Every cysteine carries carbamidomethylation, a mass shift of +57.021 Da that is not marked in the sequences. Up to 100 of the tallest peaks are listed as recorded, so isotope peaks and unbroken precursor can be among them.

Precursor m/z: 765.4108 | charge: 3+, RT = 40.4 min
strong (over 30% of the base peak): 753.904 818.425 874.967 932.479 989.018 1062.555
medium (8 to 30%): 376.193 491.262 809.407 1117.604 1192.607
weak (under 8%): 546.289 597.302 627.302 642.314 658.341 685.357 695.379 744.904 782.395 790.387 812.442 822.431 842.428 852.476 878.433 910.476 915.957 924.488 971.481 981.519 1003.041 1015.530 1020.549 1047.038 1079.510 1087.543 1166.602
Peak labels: 597.302 (y(5)); 852.476 (y(7) +VR); 981.519 (y(8) +E); 491.262 (y(8) 2+); 753.904 (y(13) 2+); 818.425 (y(14) 2+ +E); 874.967 (y(15) 2+ +L); 932.479 (y(16) 2+ +D); 989.018 (y(17) 2+ +L); 1062.555 (y(18) 2+ +F); 546.289 (b(5)); 1079.510 (y(9)-NH3); 1192.607 (y(10)-NH3); 744.904 (y(13)-H2O 2+)
First choice: AVFLDLEPTVIDEVRTGTYR (prob. 0.90)
PTMs: none; Mass error: +6.6 ppm; Matched intensity: 79%; Backbone bonds with an ion: 9 of 19; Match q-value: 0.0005; Observed mass: 2293.211 Da; Residues the ladder does not order: A1-V2, P8-D12, V14-R15, T16-R20

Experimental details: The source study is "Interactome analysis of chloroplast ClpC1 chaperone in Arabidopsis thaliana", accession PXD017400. The biological material was derived from Arabidopsis thaliana. In vivo substrate trapping of the chloroplast chaperone CLPC1 in Arabidopsis thaliana. Rosette leaf extracts from plants expressing STREPII-tagged CLPC1 wild type or a Walker B trap mutant were affinity purified and analysed by gel-slice LC-MS/MS to find enriched interactors. Experimental condition: material: rosette leaf, StrepTactin affinity eluate. The protease used was trypsin. The instrument used was Q Exactive.